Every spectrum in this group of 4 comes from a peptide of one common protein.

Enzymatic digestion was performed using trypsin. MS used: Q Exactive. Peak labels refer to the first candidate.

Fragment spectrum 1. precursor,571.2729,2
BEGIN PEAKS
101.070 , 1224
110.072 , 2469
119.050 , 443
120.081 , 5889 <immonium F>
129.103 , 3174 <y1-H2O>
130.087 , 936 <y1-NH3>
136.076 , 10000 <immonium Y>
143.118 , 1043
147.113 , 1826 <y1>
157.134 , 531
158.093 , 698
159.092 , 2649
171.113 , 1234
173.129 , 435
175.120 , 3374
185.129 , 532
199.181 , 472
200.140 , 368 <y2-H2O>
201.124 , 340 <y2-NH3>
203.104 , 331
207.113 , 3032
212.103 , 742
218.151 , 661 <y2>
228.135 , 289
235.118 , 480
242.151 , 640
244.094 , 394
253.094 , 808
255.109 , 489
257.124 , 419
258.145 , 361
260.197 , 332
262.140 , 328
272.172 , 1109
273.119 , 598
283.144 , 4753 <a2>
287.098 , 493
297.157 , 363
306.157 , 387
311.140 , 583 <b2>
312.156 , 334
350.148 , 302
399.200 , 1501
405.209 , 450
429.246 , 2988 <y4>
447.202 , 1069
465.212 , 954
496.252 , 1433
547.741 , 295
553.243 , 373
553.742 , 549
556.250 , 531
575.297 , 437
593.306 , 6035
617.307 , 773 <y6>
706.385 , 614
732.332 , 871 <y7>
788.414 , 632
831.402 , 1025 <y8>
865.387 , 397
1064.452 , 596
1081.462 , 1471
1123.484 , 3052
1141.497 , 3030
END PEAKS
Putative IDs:
* YFVDGMPNAK (99%)

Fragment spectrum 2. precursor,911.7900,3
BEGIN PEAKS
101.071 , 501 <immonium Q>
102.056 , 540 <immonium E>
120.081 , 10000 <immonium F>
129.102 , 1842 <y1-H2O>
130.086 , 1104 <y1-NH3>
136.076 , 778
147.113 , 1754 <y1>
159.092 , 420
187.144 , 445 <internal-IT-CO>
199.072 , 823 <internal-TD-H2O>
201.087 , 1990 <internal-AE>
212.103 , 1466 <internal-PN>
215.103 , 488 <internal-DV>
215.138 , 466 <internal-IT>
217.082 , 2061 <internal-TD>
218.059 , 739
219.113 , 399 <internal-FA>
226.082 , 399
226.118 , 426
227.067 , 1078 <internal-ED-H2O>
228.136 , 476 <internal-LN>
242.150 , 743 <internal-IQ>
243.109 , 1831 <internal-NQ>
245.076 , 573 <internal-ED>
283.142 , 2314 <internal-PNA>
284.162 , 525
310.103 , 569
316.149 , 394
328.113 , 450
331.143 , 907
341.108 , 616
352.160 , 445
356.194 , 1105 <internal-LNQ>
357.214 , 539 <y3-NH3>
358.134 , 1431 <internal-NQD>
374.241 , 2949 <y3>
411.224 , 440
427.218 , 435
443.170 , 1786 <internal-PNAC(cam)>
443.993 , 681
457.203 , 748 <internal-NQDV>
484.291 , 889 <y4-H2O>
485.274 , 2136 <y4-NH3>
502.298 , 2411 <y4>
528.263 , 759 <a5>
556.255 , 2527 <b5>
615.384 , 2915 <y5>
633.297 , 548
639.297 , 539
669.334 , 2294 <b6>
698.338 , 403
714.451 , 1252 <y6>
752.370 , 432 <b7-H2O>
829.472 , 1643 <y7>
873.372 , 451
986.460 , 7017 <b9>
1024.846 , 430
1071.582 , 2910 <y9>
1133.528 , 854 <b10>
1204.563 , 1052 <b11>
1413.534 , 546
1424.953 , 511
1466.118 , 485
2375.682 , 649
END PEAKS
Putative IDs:
* IPNAC(cam)ITTDFAEDTLNQDVIQNLK (99%)

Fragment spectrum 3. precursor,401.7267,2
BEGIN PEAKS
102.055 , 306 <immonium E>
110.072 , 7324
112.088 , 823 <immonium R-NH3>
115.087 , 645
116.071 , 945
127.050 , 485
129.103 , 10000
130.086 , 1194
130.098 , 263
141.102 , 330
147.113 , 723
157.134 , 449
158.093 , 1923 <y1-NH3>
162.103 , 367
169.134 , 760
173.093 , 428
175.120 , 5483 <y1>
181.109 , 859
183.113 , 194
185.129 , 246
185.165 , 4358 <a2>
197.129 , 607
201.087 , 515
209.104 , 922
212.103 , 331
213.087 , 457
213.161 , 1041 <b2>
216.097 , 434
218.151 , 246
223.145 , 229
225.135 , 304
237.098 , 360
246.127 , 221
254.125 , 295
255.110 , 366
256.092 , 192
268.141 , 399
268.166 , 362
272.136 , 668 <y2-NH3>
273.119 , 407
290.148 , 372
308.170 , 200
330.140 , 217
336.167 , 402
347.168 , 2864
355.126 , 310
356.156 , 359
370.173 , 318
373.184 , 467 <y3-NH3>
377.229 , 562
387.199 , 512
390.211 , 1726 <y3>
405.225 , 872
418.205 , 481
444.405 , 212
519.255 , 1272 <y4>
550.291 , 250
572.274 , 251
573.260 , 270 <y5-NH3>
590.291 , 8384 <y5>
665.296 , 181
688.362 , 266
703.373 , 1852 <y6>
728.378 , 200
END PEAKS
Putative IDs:
* VLAETNR (99%)

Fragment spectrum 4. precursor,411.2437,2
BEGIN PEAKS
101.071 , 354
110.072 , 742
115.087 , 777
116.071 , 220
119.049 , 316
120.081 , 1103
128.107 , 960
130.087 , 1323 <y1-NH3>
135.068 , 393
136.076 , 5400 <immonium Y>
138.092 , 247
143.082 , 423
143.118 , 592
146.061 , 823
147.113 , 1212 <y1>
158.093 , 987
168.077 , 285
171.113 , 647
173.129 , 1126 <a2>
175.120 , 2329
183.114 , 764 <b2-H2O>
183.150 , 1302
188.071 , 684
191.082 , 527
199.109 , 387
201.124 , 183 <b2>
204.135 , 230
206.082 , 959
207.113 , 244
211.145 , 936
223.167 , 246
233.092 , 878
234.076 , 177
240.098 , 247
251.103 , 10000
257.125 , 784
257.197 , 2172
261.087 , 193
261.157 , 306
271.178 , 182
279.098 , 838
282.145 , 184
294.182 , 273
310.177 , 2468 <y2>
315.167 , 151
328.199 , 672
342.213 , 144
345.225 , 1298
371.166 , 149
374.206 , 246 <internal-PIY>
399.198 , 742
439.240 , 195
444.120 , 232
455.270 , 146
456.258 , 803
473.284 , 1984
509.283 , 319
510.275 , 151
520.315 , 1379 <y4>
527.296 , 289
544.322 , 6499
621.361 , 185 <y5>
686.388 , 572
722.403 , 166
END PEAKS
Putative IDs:
* VTTPIYK (95%)

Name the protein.
Glycosyltransferase subfamily 4-like N-terminal domain-containing protein (HMPREF9195_00922, A0AA87TF48, Treponema medium).

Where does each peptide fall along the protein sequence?
VTTPIYK (170-176), IPNACITTDFAEDTLNQDVIQNLK (177-200), YFVDGMPNAK (233-242), VLAETNR (386-392).

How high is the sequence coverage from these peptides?
They cover 48 of 394 residues (12%).